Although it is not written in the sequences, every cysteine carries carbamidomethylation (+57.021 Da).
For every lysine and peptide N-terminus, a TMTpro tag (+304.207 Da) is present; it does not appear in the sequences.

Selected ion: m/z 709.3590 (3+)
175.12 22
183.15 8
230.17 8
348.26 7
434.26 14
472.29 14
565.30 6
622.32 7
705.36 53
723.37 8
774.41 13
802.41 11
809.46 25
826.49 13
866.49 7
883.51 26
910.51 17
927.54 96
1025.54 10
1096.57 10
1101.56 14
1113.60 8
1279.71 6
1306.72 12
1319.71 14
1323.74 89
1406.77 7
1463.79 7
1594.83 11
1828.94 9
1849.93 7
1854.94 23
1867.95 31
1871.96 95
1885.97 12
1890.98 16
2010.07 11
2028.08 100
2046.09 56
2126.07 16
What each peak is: 175.12 = y1, 472.29 = y4, 826.49 = y7, 927.54 = y8, 1113.60 = y10, 1323.74 = y12, 434.26 = b1, 565.30 = b2, 622.32 = b3, 809.46 = y7-NH3, 910.51 = y8-NH3, 1025.54 = y9-NH3, 1096.57 = y10-NH3, 1306.72 = y12-NH3, 1406.77 = y13-H3PO4, 1463.79 = y14-H3PO4, 1594.83 = y15-H3PO4, 705.36 = b4-H3PO4, 802.41 = b5-H3PO4, 1101.56 = b8-H3PO4, 2126.07 = parent
Top candidate: EMGT(ph)PLADTPTRPVTR (99%)
Modifications: phosphorylation on T4
Theoretical neutral mass: 2125.0563 Da
Matched intensity: 50%
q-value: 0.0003
Protein: Dihydropyrimidinase-related protein 5 (Dpysl5, Q9JHU0)
Taxon: Rattus norvegicus
Order not shown by the fragments: P5-L6, A7-D8, P10-R12, P13-T15

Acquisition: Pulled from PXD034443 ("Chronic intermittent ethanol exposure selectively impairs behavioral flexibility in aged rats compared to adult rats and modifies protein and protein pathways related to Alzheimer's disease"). The sample material stems from Rattus norvegicus. Conditions of this sample: material: hippocampus; time: aged (70 weeks old at start); extract: phosphopeptide enrichment; tmt mix: ethanol gavage and water gavage rats; fraction: 5. Protein cleavage by trypsin. Spectrometer: Q Exactive HF.